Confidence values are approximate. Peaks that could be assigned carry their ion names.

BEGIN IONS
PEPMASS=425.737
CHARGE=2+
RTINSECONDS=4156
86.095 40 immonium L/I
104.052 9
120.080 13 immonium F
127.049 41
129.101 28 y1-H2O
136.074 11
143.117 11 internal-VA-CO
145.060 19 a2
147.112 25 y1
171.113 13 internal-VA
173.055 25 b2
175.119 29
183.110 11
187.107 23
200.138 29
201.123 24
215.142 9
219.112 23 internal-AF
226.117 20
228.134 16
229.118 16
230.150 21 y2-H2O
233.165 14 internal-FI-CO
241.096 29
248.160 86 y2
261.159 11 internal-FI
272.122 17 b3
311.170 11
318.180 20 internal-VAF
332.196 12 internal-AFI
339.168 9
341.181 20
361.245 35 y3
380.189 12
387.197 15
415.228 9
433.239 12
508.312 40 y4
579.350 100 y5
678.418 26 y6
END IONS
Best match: GDVAFITK - very high, 99%
Calculated monoisotopic mass: 849.4596 Da
Intensity explained: 62%
Bonds covered: 6 of 7
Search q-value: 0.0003
Observed mass: 849.459 Da

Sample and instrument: Sample details: organism: Saccharomyces cerevisiae. Proteins were cut into peptides with trypsin. Method used for fragmentation: HCD.